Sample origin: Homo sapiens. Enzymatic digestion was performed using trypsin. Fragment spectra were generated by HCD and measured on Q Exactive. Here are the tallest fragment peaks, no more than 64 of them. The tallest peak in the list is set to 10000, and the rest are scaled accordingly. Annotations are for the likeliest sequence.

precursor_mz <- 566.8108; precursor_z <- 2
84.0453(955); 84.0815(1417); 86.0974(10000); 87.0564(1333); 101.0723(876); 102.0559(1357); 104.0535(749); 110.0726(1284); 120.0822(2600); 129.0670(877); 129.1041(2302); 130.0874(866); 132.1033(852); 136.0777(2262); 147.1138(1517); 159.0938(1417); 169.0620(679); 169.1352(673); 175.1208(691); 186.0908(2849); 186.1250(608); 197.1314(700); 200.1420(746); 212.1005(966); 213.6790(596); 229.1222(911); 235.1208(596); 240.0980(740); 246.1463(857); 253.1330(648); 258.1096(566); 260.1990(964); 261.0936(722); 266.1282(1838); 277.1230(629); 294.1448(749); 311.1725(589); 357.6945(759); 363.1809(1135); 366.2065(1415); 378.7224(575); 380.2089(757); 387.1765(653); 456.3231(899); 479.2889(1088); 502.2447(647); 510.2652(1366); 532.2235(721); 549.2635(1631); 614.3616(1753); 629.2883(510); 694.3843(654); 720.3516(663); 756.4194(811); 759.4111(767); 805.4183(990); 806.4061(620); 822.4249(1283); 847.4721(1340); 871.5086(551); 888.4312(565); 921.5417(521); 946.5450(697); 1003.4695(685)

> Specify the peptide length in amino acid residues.
10 residues long.

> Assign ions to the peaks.
84.0453 Imm-E-H2O; 84.0815 Imm-K-NH3; 86.0974 Imm-L/I; 87.0564 a1; 101.0723 Imm-Q; 102.0559 Imm-E; 120.0822 Imm-F; 130.0874 y1-NH3; 147.1138 y1; 212.1005 b2; 294.1448 b3-NH3; 311.1725 b3; 510.2652 b5; 694.3843 y6; 805.4183 y7-NH3; 822.4249 y7

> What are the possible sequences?
NPVQALSEFK - 98%

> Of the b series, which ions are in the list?
b2, b3 and b5.

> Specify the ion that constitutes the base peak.
What appears at m/z 86.0974 is Imm-L/I, namely the immonium ion of leucine or isoleucine.

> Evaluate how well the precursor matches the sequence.
That is an error of +12.9 ppm, since the calculated m/z is 566.8035.

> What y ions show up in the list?
y1, y6 and y7.